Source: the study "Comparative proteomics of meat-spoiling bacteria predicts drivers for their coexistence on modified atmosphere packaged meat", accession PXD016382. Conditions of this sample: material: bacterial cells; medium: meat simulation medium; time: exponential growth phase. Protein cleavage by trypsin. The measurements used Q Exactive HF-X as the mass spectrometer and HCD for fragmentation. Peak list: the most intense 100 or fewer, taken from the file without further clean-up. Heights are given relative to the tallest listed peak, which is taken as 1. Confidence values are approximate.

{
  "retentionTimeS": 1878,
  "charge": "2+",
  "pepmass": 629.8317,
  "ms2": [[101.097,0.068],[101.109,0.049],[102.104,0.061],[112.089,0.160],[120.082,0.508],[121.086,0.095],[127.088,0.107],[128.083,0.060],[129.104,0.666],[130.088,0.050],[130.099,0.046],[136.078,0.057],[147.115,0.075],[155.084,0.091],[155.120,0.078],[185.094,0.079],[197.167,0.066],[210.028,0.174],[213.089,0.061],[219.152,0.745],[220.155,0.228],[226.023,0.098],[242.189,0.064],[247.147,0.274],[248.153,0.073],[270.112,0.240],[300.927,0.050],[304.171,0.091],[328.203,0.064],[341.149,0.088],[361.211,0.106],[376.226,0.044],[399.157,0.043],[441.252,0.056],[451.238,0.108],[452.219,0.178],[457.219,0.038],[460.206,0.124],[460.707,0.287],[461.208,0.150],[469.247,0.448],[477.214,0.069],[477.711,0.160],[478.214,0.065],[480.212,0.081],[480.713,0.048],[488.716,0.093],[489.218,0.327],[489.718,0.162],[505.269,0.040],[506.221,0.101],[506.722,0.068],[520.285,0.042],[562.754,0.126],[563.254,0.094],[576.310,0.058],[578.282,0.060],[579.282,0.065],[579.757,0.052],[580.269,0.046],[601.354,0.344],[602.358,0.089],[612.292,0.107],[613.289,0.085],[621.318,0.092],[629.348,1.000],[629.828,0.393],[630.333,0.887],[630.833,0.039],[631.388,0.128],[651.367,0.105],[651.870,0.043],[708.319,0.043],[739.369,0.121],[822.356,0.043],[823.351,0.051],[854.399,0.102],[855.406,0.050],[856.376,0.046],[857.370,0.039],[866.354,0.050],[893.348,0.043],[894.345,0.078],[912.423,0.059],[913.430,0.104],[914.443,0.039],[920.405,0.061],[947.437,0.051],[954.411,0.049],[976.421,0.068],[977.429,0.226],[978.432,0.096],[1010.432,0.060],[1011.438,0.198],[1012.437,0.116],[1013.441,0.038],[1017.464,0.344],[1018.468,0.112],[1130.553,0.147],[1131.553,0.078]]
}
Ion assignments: 101.109: a1; 129.104: y1-H2O; 130.088: y1-NH3; 136.078: imm(Y); 147.115: y1; 242.189: b2; 376.226: y3; 505.269: y4; 520.285: b4; 576.310: y5; 621.318: precursor-NH3^2; 629.828: precursor^2; 739.369: y6; 854.399: y7; 855.406: y7+i; 1017.464: y8; 1018.468: y8+i; 1130.553: y9; 1131.553: y9+i
Candidate sequences:
#1 KLYDYAEQTK [probable]
Mass error: +19.6 ppm; Cleavages seen: 8 of 9; Precursor neutral mass: 1257.649 Da; Residues the ladder does not order: Q8-T9